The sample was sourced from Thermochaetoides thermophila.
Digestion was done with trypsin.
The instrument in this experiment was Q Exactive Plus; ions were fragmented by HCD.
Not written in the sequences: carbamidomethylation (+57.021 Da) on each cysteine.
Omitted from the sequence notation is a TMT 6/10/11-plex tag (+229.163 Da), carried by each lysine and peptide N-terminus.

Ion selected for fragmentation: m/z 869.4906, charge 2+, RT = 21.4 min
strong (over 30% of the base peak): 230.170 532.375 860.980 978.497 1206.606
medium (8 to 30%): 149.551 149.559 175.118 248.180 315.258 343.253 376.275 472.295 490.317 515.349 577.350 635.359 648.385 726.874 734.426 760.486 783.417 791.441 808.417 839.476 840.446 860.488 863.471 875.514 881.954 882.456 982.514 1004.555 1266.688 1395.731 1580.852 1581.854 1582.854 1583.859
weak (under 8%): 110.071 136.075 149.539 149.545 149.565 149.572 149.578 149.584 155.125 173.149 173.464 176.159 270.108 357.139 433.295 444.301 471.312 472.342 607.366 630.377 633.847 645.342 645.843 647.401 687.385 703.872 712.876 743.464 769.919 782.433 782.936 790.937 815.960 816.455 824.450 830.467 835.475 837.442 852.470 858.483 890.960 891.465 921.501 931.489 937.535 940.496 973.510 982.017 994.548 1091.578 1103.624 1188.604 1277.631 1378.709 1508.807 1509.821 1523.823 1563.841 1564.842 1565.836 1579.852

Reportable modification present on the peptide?
No, none to report.

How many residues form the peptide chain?
Residue count: 10.

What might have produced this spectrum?
IEYVEDIDKR
Confidence: near certain

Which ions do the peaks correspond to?
136.075,Y immonium
175.118,y1+
230.170,tag ion
315.258,a1+
343.253,b1+
444.301,a2+
472.295,b2+
515.349,y2-NH3+
532.375,y2+
607.366,a3+
630.377,y3-NH3+
633.847,y8++
635.359,b3+
647.401,y3+
734.426,b4+
743.464,y4-NH3+
760.486,y4+
782.433,b9++
782.936,b9++ isotope
835.475,a5+
858.483,y5-NH3+
860.488,p-H2O++
860.980,p-NH3++
863.471,b5+
875.514,y5+
978.497,b6+
1004.555,y6+
1091.578,b7+
1103.624,y7+
1188.604,b8-H2O+
1206.606,b8+
1266.688,y8+
1378.709,y9-NH3+
1395.731,y9+

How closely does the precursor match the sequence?
The error is -2.8 ppm, given a calculated m/z of 869.4930.

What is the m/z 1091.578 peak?
The peak at m/z 1091.578 is the ion b7+, which here means the first 7 residues (IEYVEDI), charge 1+.

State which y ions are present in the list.
y1, y2, y3, y4, y5, y6, y7, y8 and y9.